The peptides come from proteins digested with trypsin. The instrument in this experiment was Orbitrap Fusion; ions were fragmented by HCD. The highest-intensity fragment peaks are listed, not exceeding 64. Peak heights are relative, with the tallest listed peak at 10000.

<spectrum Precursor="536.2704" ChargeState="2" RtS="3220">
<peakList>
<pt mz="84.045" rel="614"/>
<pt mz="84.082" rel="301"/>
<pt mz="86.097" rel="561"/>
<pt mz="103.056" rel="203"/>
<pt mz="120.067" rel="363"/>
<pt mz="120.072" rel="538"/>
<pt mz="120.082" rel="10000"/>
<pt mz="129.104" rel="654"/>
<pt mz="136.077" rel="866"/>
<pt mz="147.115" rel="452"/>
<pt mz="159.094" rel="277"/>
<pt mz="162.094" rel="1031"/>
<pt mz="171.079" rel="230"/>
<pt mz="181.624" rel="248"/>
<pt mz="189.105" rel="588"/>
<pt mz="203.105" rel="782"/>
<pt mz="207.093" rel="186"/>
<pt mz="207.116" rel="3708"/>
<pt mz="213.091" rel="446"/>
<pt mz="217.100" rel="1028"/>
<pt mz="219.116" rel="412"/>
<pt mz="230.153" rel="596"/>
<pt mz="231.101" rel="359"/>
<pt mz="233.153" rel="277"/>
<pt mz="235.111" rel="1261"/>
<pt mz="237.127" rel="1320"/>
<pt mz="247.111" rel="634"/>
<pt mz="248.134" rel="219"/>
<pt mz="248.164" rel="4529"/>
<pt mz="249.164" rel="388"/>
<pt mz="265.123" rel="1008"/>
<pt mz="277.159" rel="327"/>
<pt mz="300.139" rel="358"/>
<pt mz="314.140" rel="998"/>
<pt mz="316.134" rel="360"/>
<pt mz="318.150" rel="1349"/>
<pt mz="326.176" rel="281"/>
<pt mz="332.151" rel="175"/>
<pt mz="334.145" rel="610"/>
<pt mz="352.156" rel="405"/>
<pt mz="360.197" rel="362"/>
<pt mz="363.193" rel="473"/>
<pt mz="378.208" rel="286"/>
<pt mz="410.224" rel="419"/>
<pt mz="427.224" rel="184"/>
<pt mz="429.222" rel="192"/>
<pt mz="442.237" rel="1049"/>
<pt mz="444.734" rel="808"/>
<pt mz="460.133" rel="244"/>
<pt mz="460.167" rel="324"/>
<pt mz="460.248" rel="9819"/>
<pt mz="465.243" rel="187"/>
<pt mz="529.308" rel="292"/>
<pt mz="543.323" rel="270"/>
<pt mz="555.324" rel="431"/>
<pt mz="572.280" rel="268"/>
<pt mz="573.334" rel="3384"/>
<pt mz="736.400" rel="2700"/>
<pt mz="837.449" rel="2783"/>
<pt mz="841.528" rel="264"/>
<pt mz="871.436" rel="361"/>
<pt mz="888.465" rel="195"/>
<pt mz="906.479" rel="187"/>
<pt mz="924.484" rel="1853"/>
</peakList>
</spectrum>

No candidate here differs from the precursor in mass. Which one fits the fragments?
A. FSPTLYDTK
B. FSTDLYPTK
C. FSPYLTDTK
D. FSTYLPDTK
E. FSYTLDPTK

The answer is D, FSTYLPDTK. Number of matched b and y ions: 6 for A, 6 for B, 6 for C, 9 for D and 7 for E.

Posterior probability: 99%
Annotated peaks:
imm(K-NH3) 84.08
imm(L/I) 86.10
imm(F) 120.08
y1-H2O 129.10
imm(Y) 136.08
y1 147.12
a2 207.12
int(PD) 213.09
b2-H2O 217.10
y2-H2O 230.15
b2 235.11
int(TY-CO) 237.13
int(TY-H2O) 247.11
y2 248.16
int(YL-CO) 249.16
int(TY) 265.12
int(YL) 277.16
int(PDT) 314.14
b3-H2O 318.15
int(LPD) 326.18
int(STY-H2O) 334.15
int(STY) 352.16
int(TYL-H2O) 360.20
y3 363.19
int(TYL) 378.21
y7-H2O^2+ 410.22
int(LPDT) 427.22
y4-H2O 442.24
y4 460.25
int(STYL) 465.24
y5-H2O 555.32
y5 573.33
y6 736.40
y7 837.45
y8-H2O 906.48
y8 924.48